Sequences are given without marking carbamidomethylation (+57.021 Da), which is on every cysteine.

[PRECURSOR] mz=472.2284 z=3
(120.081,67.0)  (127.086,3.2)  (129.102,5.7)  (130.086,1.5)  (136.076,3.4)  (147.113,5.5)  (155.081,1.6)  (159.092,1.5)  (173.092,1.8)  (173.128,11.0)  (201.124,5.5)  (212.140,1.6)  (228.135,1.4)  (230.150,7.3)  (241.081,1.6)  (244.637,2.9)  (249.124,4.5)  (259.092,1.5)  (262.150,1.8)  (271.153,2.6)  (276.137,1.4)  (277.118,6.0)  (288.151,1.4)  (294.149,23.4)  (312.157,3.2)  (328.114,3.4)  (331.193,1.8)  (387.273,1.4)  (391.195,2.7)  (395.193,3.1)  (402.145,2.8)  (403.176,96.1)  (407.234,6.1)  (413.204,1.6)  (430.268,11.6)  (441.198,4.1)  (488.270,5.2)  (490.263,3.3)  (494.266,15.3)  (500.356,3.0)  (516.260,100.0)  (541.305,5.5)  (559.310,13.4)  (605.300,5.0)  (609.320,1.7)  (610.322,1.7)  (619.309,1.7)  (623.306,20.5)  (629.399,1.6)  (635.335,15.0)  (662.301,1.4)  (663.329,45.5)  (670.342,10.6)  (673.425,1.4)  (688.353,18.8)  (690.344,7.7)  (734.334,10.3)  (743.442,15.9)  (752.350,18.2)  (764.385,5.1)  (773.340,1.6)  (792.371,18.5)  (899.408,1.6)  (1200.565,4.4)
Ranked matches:
1. RMDIFEESIM[Oxidation]K | 0.99
Mods: oxidation on M10 | Matched intensity: 82% | Cleavages seen: 9 of 10 | Residues the ladder does not order: R1-M2
Explained peaks: imm(F) (120.08); y1-H2O (129.10); y1-NH3 (130.09); y1 (147.11); int SI-CO (173.13); int SI (201.12); y2-CH4SO (230.15); int EE-H2O (241.08); int FE-CO (249.12); int EE (259.09); y2-H2O (276.14); int FE (277.12); b2 (288.15); y2 (294.15); y5 2+ (312.16); b3 (403.18); y3 (407.23); y4-CH4SO (430.27); y4 (494.27); b4 (516.26); y5-CH4SO (559.31); y5-H2O (605.30); y5 (623.31); a5 (635.34); b5 (663.33); y6-CH4SO (688.35); y6-H2O (734.33); y6 (752.35); b6 (792.37)

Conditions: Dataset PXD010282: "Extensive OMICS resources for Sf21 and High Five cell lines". Species listed for the study: Spodoptera frugiperda and Trichoplusia ni. Sample details: strain: High Five; material: cells; extract: tryptic peptides, high pH reversed-phase prefractionated; method: MaxQuant Andromeda peak list, HCD FTMS. The proteins had been digested by trypsin. Where isotope peaks gave a fragment's charge, it was converted to its singly charged m/z.